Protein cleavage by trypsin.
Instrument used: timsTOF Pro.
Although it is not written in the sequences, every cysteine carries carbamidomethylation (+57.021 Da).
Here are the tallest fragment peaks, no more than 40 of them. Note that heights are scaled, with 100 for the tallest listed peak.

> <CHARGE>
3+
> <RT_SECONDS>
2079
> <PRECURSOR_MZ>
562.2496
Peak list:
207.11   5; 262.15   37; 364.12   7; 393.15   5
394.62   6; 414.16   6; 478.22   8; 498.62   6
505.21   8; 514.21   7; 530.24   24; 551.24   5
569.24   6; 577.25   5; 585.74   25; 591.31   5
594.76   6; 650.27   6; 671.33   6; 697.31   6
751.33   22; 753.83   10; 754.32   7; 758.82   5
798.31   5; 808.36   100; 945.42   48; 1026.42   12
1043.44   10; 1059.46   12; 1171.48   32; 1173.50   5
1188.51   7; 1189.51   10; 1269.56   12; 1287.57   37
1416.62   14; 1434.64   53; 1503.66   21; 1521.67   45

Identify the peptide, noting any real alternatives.
YSFVENHGCLTDSR
How sure: secure

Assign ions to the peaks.
y2 +SR 262.15 | y4 +TD 478.22 | y5 +L 591.31 | y6 +C 751.33 | y7 +G 808.36 | y8 +H 945.42 | y9 +N 1059.46 | y9^2 530.24 | y10 +E 1188.51 | y10^2 594.76 | y11 +V 1287.57 | y12 +F 1434.64 | y13 +S 1521.67 | y10-NH3 1171.48 | y10-H2O^2 585.74 | y11-H2O 1269.56 | y12-H2O 1416.62 | y13-H2O 1503.66 | b10-H2O 1189.51

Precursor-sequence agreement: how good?
The m/z calculates to 562.2510, so the error is -2.5 ppm.